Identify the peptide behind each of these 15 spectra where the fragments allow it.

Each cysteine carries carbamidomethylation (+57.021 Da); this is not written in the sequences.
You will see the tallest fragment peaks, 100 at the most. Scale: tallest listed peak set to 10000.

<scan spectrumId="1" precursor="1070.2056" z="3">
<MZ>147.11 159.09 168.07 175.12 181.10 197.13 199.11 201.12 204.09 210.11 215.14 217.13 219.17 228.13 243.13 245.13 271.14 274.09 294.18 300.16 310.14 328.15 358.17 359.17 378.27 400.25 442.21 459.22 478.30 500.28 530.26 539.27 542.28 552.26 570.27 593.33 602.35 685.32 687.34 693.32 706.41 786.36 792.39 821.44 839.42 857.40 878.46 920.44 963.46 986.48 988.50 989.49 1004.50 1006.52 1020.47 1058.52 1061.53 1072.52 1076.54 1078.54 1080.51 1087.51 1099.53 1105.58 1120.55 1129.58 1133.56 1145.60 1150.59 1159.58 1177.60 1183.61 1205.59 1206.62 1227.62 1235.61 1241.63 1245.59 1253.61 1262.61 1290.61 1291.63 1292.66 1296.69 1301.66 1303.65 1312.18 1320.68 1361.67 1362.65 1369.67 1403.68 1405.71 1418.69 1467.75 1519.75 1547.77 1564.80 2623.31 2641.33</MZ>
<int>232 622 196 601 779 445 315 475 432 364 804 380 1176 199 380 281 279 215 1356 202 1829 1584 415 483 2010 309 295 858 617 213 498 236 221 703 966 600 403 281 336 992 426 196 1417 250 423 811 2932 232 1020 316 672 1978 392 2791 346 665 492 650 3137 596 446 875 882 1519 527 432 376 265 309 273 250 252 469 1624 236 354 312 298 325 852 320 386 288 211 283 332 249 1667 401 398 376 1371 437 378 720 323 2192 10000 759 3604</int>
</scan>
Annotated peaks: nothing assigned
Sequence: none found

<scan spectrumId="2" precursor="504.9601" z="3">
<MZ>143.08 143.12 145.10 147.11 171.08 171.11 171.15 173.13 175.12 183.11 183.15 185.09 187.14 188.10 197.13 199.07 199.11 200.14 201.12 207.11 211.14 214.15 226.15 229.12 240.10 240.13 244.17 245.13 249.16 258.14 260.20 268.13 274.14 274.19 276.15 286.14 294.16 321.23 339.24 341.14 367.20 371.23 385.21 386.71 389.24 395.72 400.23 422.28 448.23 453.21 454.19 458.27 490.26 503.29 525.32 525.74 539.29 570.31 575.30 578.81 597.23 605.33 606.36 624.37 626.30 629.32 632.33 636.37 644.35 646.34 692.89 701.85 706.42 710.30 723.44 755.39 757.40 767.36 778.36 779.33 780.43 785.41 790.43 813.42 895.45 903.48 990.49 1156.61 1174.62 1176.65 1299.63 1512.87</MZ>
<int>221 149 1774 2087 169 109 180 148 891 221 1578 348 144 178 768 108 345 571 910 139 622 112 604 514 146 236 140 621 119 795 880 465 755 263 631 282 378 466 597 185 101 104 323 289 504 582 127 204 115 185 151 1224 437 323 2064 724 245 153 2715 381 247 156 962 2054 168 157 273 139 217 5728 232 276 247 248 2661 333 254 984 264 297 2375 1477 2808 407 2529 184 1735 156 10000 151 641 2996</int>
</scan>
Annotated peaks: nothing assigned
Sequence: unidentified

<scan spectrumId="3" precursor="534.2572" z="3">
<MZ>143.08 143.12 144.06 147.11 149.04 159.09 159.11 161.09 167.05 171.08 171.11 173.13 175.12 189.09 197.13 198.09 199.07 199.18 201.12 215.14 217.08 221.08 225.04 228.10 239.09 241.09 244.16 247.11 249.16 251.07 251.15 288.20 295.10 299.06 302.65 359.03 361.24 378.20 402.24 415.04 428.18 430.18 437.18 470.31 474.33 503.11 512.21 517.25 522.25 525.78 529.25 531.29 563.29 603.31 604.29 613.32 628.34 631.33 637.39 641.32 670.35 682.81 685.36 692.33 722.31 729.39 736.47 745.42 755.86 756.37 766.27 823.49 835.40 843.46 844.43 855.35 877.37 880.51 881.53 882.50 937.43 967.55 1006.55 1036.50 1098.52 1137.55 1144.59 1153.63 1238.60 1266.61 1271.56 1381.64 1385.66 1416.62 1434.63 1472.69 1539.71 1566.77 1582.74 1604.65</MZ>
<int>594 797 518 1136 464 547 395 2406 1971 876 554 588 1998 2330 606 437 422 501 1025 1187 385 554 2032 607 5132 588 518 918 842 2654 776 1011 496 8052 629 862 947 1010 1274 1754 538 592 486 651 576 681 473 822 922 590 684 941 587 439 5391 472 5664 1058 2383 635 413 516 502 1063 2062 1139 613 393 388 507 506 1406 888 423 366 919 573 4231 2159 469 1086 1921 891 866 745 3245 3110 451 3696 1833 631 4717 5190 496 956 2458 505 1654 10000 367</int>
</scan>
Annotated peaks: {"y(1) +R": 175.12, "y(2) +L": 288.20, "y(3) +N": 402.24, "y(4) +E": 531.29, "y(5) +P": 628.34, "y(6) +T": 729.39, "y(8) +AD(na)": 937.43, "y(9) +V": 1036.50, "y(10) +T": 1137.55, "y(11) +T": 1238.60, "y(12) +F": 1385.66, "y(13) +S": 1472.69, "b(2)-18": 198.09, "b(2)-17": 199.07, "b(8)-17": 855.35}
Sequence: QSFTTVADTPENLR + a sodium ion in place of a proton (+21.982 Da) (site open)
Confidence: 0.90

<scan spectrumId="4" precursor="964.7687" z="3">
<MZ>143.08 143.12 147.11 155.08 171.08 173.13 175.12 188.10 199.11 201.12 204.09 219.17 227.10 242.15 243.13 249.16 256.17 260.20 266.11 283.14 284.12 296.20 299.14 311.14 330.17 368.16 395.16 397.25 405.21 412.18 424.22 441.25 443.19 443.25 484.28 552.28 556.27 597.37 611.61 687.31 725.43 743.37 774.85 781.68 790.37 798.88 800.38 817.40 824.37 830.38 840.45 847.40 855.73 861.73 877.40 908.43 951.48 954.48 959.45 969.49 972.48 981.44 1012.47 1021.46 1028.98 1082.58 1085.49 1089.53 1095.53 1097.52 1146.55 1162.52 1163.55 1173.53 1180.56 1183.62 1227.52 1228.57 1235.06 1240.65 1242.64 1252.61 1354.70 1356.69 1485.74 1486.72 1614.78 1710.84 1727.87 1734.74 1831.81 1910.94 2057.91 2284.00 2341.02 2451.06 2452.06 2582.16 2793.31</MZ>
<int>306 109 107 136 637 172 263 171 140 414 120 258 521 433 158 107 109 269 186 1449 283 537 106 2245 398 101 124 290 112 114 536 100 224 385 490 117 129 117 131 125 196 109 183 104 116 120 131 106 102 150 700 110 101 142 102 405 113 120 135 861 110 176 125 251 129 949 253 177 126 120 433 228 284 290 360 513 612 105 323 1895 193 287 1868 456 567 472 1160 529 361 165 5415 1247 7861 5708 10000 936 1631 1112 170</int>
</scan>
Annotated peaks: {"y(1) +R": 175.12, "y(9)": 1146.55, "y(13)(2+)": 774.85, "y(16) +PGQ(deam)": 1831.81, "y(18) +PE": 2057.91, "y(20) +PE": 2284.00, "y(21) +G": 2341.02, "y(23) +LQ": 2582.16, "b(2) +FY": 311.14, "b(3) +L": 424.22, "b(4) +Q": 552.28, "y(22)-18": 2451.06, "y(22)-17": 2452.06, "a(2)": 283.14, "internal GP": 155.08, "internal PE-28": 199.11, "internal PE": 227.10, "internal LQ": 242.15, "internal GPE-18": 266.11, "internal GPE": 284.12, "internal YLQ": 405.21, "internal QGPE": 412.18}
Sequence: FYLQGPEPEPGQ(deam)GTEDRFVMYMGSR
Confidence: 0.85
Theoretical neutral mass: 2891.2895 Da

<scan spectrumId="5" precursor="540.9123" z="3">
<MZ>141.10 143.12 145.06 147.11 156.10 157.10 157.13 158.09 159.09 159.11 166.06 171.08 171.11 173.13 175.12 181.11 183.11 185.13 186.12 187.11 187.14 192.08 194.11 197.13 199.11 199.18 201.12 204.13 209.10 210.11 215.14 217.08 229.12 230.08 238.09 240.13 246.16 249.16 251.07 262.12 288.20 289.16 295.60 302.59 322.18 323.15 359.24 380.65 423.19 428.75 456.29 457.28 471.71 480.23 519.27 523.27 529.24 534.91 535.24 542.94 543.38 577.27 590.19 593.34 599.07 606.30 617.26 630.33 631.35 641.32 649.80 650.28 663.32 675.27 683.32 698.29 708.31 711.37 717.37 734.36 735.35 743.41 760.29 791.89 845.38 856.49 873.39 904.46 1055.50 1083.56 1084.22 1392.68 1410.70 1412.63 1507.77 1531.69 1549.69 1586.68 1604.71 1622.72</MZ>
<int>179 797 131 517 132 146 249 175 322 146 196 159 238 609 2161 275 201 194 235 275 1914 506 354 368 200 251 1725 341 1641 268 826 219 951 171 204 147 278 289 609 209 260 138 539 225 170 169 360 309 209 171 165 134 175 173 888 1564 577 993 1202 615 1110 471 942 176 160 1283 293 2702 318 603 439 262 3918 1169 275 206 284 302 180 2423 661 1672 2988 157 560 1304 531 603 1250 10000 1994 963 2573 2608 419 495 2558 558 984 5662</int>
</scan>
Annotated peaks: {"y(1) +R": 175.12, "y(2) +A": 246.16, "y(3) +L": 359.24, "y(4) +C": 519.27, "y(5) +S": 606.30, "y(6) +G": 663.32, "y(7) +A": 734.36, "y(9) +GL": 904.46, "y(12)(2+) +QD(ca)L": 649.80, "y(13) +N": 1412.63, "y(14) +H": 1549.69, "b(2) +AH": 209.10, "b(3) +N": 323.15, "b(5)(2+) +QD(ca)": 302.59, "y(1)-17": 158.09, "y(13)-17(2+)": 698.29, "y(14)-18": 1531.69, "a(2)": 181.11, "parent-18(3+)": 534.91, "parent-17(3+)": 535.24}
Sequence: AHNQDLGLAGSCLAR + a calcium ion in place of two protons (+37.947 Da) (site open)
Confidence: 0.90

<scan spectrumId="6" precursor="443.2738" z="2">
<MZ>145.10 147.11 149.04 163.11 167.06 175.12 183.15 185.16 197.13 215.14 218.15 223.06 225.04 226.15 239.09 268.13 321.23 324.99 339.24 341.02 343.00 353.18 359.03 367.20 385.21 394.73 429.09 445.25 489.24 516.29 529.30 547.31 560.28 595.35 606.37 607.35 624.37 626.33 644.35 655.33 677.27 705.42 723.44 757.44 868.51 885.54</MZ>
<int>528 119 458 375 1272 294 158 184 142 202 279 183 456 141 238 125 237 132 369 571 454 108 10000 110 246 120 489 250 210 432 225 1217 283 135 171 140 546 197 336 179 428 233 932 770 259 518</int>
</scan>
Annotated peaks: nothing assigned
Sequence: not identified

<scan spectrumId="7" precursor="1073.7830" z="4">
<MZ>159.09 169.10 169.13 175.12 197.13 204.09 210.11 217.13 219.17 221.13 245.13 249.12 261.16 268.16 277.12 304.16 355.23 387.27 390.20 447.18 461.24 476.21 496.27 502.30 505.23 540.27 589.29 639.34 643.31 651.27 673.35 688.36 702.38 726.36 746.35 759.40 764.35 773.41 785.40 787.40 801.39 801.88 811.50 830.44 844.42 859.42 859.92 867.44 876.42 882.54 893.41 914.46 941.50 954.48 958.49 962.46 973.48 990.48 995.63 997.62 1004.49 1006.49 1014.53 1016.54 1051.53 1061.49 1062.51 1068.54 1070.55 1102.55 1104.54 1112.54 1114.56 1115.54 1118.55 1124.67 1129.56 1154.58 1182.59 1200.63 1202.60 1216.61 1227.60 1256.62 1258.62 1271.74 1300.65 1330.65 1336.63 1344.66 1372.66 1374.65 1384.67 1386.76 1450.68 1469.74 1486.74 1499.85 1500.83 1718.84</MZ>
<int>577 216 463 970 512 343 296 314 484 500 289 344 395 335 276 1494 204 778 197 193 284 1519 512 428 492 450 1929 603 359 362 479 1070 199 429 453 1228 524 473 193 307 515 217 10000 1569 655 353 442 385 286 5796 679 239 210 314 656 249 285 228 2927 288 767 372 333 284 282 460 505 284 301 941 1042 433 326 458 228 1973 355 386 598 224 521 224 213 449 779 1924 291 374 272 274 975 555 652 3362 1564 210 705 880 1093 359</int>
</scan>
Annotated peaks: {"y(1) +R": 175.12, "y(2) +E": 304.16, "y(4) +GD": 476.21, "y(5) +I": 589.29, "y(6) +V": 688.36, "y(7) +A": 759.40, "y(8) +A": 830.44, "y(9) +Q": 958.49, "y(11) +WN": 1258.62, "y(12) +N": 1372.66, "y(23)(2+)": 1330.65, "b(2) +FL": 261.16, "b(3) +E": 390.20, "b(4) +A": 461.24, "b(6) +LQ": 702.38, "b(7) +A": 773.41, "b(9) +AC": 1004.49, "b(11)-18": 1182.59, "internal AAVI": 355.23, "immonium W": 159.09}
Sequence: FLEALQAACVPVMLSNGWELP(ox)FSEVINWNQAAVIGDER picked at isotope +2
Confidence: 0.35
Competing matches: FLEALQAACVPVM(ox)LSNGWELPFSEVINWNQAAVIGDER picked at isotope +2, 0.30; FLEALQAACVP(ox)VMLSNGWELPFSEVINWNQAAVIGDER picked at isotope +2, 0.20
The fragments leave the site open.

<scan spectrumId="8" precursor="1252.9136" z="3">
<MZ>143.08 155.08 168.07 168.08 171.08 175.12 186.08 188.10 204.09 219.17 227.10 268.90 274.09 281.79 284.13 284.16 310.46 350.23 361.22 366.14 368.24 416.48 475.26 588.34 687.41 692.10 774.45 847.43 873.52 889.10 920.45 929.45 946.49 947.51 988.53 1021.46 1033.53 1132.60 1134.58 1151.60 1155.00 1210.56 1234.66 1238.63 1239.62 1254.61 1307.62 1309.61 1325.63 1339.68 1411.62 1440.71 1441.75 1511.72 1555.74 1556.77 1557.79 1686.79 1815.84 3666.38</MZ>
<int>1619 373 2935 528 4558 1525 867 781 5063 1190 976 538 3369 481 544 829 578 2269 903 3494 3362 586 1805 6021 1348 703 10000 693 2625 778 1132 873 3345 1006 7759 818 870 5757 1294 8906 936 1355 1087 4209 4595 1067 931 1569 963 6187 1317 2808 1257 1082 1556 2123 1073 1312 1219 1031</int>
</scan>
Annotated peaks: {"y(1) +R": 175.12, "y(3) +SV": 361.22, "y(4) +N": 475.26, "y(5) +L": 588.34, "y(6) +V": 687.41, "y(7) +S": 774.45, "y(8) +V": 873.52, "y(9) +D": 988.53, "y(10) +Y": 1151.60, "y(11) +S": 1238.63, "y(12) +T": 1339.68, "y(13) +T": 1440.71, "y(14) +D": 1555.74, "y(15) +M": 1686.79, "y(16) +E": 1815.84, "b(3) +SVP": 284.16, "b(8)": 920.45, "b(9) +L": 1033.53, "b(10) +V": 1132.60, "b(13) +TYD": 1511.72, "y(10)-17": 1134.58, "internal PE": 227.10}
Sequence: SVPEIHEQLVTYDEEGGGEMDTTSYDVSVLNSVR picked at isotope +1
Confidence: 0.99
Theoretical neutral mass: 3754.7156 Da

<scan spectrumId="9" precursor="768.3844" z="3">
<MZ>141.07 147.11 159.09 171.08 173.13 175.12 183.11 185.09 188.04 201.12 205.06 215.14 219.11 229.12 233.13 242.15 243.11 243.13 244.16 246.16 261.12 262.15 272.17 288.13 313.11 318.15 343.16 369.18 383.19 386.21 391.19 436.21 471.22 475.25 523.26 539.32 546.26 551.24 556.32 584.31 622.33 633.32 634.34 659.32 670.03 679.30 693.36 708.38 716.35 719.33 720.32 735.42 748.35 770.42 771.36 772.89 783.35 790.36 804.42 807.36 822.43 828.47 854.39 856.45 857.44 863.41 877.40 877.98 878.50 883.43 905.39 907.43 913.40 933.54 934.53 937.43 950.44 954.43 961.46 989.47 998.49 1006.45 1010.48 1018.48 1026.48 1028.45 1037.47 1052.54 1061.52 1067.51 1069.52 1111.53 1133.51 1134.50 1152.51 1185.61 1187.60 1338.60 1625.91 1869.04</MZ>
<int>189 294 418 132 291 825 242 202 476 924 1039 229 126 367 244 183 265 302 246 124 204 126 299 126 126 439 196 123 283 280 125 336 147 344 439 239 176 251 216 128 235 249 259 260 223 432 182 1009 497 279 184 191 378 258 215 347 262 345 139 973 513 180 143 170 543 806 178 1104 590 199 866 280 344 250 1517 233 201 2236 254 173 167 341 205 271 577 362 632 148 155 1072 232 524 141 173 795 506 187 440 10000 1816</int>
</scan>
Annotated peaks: {"y(1) +R": 175.12, "y(3) +DT": 391.19, "y(6) +GHY": 748.35, "y(8) +VY": 1010.48, "y(13)(2+)": 771.36, "b(2) +DL": 229.12, "a(2)": 201.12}
Sequence: DLLDFRAKM(ox)QGVYGHYDTR picked at isotope +2
Confidence: 0.35

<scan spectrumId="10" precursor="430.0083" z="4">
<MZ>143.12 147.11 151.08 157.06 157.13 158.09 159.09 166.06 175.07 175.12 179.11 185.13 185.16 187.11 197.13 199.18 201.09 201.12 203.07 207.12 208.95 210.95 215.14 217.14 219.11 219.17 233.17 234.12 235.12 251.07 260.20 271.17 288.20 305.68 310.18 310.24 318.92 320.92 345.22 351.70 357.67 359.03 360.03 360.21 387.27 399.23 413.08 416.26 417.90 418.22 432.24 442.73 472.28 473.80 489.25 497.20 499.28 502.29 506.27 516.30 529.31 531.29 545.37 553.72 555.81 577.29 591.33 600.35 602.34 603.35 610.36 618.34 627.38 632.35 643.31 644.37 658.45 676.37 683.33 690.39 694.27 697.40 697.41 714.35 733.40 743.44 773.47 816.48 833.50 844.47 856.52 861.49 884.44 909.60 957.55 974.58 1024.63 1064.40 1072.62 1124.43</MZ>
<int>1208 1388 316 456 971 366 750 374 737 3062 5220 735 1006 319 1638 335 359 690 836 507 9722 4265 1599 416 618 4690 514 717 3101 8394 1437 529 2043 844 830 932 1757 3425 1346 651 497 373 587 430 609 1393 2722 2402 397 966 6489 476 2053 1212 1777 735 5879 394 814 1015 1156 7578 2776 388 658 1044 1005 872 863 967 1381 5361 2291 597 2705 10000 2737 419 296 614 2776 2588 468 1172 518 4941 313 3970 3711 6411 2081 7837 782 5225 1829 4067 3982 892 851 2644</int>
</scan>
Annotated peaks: {"y(1) +R": 175.12, "y(2) +L": 288.20, "y(3) +Q": 416.26, "y(4) +D": 531.29, "y(5) +L": 644.37, "y(6) +V": 743.44, "y(7) +L": 856.52, "b(3) +K(me)AG": 271.17, "b(6) +KLD": 627.38, "b(8) +PH": 861.49, "b(9) +L": 974.58, "y(1)-17": 158.09, "y(3)-17": 399.23, "y(9)-18": 1072.62, "b(2)-17": 197.13, "b(6)-17": 610.36, "b(6)-17(2+)": 305.68, "b(8)-17": 844.47, "b(9)-17": 957.55, "a(8)": 833.50}
Sequence: K(me)AGKLDPHLVLDQLR
Confidence: 0.85
Theoretical neutral mass: 1716.0046 Da

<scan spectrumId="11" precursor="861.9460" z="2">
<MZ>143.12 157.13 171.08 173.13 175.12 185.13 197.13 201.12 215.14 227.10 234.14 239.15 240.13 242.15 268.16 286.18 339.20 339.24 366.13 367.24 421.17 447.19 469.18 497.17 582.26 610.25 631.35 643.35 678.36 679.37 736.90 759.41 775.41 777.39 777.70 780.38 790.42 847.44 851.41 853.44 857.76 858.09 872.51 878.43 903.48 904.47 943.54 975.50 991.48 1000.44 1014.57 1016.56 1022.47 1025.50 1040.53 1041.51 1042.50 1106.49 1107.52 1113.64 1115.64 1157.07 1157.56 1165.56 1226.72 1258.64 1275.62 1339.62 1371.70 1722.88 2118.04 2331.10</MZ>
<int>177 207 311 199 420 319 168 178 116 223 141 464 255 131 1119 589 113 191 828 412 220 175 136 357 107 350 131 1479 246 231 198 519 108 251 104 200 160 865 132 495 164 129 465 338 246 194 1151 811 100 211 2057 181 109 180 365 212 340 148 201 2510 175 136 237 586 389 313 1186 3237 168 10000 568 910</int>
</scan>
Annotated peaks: {"y(1) +R": 175.12, "y(5)": 631.35, "y(6) +Q": 759.41, "y(7) +I": 872.51, "y(8) +A": 943.54, "y(9) +A": 1014.57, "y(10) +V": 1113.64, "y(11) +I": 1226.72, "y(12)(2+) +M": 679.37, "y(13)(2+) +D": 736.90, "b(3) +YSD": 366.13, "b(4) +M": 497.17, "b(5) +I": 610.25, "b(8) +VAA": 851.41, "b(12)-17": 1275.62, "a(4)": 469.18, "a(5)": 582.26, "parent-17(2+)": 853.44, "parent": 1722.88, "internal VAA": 242.15, "internal SDMI": 447.19}
Sequence: YSDMIVAAIQAEK(me)NR
Confidence: 0.70
Competing matches: YSDMIVAAIQAE(me)KNR, 0.15
The fragments leave the site open.

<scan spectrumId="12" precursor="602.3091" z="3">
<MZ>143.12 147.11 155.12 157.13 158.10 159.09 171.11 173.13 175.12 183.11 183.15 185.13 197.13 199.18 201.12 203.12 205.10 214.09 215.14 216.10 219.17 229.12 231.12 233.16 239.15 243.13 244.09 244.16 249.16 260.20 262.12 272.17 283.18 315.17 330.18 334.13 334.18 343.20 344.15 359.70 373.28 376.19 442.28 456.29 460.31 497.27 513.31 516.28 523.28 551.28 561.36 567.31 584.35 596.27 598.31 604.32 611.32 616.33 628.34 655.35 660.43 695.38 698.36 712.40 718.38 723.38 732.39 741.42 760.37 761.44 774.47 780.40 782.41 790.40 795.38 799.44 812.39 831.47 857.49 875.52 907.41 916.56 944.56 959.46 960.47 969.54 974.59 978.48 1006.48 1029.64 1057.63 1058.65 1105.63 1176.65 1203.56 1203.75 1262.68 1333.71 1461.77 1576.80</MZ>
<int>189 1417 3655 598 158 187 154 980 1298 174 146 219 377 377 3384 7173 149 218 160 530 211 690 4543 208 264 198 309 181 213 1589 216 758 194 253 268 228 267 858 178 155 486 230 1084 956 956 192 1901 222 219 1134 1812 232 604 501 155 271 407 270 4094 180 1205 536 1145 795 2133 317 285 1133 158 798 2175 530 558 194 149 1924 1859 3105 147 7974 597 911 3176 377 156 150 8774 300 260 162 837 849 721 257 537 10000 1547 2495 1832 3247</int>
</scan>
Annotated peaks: nothing assigned
Sequence: unassigned

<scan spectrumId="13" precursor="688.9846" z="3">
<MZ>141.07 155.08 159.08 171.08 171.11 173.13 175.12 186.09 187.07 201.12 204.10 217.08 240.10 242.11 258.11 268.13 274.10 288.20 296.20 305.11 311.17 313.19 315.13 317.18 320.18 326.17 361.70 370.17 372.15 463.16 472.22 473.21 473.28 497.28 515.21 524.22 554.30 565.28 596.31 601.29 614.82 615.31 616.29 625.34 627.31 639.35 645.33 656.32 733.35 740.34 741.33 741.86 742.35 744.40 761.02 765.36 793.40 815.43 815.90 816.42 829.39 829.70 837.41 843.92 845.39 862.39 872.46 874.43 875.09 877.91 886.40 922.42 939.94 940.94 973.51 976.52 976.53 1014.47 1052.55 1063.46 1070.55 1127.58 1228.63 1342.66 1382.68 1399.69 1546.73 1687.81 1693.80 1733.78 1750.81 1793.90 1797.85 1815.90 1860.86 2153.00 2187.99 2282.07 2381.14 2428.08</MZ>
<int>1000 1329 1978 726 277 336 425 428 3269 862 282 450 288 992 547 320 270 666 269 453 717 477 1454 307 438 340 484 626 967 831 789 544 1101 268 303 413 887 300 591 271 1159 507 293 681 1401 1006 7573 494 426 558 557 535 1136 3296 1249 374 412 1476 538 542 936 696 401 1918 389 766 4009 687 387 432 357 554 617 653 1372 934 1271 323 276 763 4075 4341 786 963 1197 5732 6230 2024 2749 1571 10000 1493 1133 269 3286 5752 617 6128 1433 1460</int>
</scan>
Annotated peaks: {"y(3) +GP(ox)K": 317.18, "y(4) +R": 473.28, "y(6) +GD": 645.33, "y(7) +V": 744.40, "y(8) +A": 815.43, "y(9) +G": 872.46, "y(10) +T": 973.51, "y(11) +P": 1070.55, "y(12) +G": 1127.58, "y(13) +T": 1228.63, "y(13)(2+)": 614.82, "y(14) +N": 1342.66, "y(15) +G": 1399.69, "y(16) +M(ox)": 1546.73, "y(17) +F": 1693.80, "y(18) +G": 1750.81, "y(19)(2+) +Q": 939.94, "b(2) +GE": 187.07, "b(3) +Q": 315.13, "b(4) +G": 372.15, "y(11)-18": 1052.55, "y(15)-17": 1382.68, "y(18)-17": 1733.78, "y(19)-18": 1860.86, "a(2)": 159.08, "internal GP": 155.08, "internal GP(ox)": 171.08, "internal AV": 171.11, "internal QG": 186.09, "internal EQ-18": 240.10, "internal EQ": 258.11, "internal NTGP": 370.17}
Sequence: GEQGFM(ox)GNTGPTGAVGDRGP(ox)K
Confidence: 0.75

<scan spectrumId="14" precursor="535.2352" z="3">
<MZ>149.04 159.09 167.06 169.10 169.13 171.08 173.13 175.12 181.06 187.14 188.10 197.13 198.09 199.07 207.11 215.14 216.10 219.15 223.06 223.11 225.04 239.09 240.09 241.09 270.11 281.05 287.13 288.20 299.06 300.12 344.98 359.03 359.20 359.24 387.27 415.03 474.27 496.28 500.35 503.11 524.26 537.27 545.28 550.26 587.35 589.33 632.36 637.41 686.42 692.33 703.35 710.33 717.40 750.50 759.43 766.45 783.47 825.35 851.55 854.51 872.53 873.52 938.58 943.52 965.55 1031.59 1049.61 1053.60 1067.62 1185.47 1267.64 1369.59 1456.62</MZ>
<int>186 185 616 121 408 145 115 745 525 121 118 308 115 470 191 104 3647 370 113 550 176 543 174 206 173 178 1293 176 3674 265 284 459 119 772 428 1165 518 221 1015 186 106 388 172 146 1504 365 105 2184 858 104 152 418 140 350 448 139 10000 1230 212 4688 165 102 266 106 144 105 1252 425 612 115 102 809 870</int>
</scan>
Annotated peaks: {"y(1) +R": 175.12, "y(3) +SP": 359.20, "y(4) +W": 545.28, "y(6) +GT": 703.35, "y(10)": 1185.47, "y(12) +AI": 1369.59, "y(13) +S": 1456.62, "a(2)": 207.11, "immonium W": 159.09}
Sequence: FSAICQGDGTWSPR + a sodium ion in place of a proton (+21.982 Da) (site open)
Confidence: 0.35

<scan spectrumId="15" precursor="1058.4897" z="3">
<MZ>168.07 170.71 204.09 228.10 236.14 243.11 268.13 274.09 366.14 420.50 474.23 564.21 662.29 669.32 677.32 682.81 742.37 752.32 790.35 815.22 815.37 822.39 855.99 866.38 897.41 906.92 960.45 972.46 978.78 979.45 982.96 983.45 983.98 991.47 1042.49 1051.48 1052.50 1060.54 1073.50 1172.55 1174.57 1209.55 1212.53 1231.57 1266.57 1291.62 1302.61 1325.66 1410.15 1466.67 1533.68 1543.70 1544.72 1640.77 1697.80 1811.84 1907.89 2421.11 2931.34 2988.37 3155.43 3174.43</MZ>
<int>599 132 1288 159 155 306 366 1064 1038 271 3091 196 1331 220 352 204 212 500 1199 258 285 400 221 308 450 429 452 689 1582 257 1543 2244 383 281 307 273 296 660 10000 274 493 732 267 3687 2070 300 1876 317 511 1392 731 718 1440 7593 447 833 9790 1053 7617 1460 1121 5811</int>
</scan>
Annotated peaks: {"y(4)": 474.23, "y(6) +GM": 662.29, "y(7) +Q": 790.35, "y(9) +GL": 960.45, "y(10) +P(ox)": 1073.50, "y(11) +T": 1174.57, "y(12) +G": 1231.57, "y(13) +A": 1302.61, "y(16) +P(ox)GA": 1543.70, "y(17) +P": 1640.77, "y(18) +G": 1697.80, "y(20) +PP(ox)": 1907.89, "y(21)(2+) +G": 982.96, "y(32)": 2931.34, "y(33) +G": 2988.37, "b(4)": 243.11, "b(15)": 1209.55, "b(16) +G": 1266.57, "b(19) +PP(ox)G": 1533.68, "y(19)-17(2+)": 897.41, "b(25)-18(2+)": 991.47, "parent-18(3+)": 1052.50, "internal GPP(ox)": 268.13}
Sequence: GGAGP(ox)P(ox)GP(ox)EGGKGAAGPP(ox)GPP(ox)GAAGTP(ox)GLQGMP(ox)GER
Confidence: 0.35

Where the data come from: The sample is from Homo sapiens. Observational proteomic study comparing podocyte proteins in laser-microdissected glomeruli from kidney biopsies of adults with minimal change disease and primary focal segmental glomerulosclerosis against membranous nephropathy (proteinuric control) and time-zero kidney transplant biopsies (nonproteinuric control). Each case was processed and analysed separately by label-free LC-MS/MS. Digestion: trypsin. Data acquired on Q Exactive.